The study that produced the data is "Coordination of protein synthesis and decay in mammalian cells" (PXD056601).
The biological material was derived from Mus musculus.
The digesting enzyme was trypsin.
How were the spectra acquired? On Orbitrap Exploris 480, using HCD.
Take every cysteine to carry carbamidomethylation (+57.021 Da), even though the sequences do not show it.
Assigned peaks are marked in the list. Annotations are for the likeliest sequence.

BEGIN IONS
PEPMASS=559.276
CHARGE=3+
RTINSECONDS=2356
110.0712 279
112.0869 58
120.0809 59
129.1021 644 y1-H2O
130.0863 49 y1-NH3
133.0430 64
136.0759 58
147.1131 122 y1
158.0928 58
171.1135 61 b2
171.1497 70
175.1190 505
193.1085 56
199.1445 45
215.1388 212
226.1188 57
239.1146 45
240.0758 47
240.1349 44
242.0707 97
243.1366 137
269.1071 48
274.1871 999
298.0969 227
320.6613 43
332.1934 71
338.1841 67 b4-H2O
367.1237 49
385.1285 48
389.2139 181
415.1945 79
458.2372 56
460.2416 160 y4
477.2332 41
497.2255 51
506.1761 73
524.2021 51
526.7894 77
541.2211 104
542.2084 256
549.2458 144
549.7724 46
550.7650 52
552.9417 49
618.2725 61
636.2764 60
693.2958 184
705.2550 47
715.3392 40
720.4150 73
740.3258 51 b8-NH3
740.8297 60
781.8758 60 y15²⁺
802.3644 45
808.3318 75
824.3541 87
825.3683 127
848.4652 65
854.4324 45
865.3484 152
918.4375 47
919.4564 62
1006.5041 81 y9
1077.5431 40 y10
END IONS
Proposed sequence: IGNAENASTTKEPSEK
Conf.: probable
Modifications: none; Intensity explained: 19%; Source protein: E3 ubiquitin-protein ligase RBBP6 (Rbbp6, P97868); Protein positions: 1220-1235; Measured neutral mass: 1674.806 Da